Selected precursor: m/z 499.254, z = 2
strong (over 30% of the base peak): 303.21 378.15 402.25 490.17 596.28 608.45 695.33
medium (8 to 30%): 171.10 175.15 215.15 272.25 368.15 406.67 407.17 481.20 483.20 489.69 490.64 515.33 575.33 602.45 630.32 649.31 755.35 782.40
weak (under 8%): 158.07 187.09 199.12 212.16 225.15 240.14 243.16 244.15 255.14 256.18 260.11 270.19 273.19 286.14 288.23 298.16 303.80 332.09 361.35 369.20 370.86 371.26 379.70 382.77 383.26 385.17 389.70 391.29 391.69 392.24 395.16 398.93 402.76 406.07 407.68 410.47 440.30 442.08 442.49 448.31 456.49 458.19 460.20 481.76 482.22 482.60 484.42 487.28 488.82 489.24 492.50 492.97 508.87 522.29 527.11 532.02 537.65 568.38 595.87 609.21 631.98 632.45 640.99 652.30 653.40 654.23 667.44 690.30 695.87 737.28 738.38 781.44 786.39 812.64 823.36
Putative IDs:
  [Gln->pyro-Glu]-QQQDLVQR: 99%
Modifications: cyclisation to pyroglutamate on the N-terminus
Calculated mass: 996.4989 Da
Bonds covered: 6 of 7
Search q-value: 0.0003
Source protein: Centrosomal protein of 162 kDa (AB1Y20_020749, A0AB34JYA7)
Location: 117-124
Protein's organism: Prymnesium parvum
Residues the ladder does not order: Q1-Q2
Ion assignments: y2 = 303.21, b6 = 695.33, y3 = 402.25, b5 = 596.28, p-H2O 2+ = 490.17, b4 = 483.20, y1 = 175.15, y5 = 630.32, y4 = 515.33, b3 = 368.15, b7 = 823.36, b2 = 240.14, a2 = 212.16, y2-NH3 = 286.14, y1-NH3 = 158.07, b3 isotope = 369.20

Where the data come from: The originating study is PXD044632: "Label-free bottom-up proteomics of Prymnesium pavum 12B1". Species of origin: Prymnesium parvum. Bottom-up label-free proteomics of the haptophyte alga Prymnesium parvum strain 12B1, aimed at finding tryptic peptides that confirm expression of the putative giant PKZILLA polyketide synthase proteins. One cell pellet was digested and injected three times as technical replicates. Recorded for this sample: strain: 12B1; material: lyophilized cell pellet; extract: tryptic peptides (urea/SDS lysate). Proteins were proteolysed with trypsin. Run on Orbitrap Fusion, fragmented with CID. The fragment scans are low resolution (about ±0.5 m/z).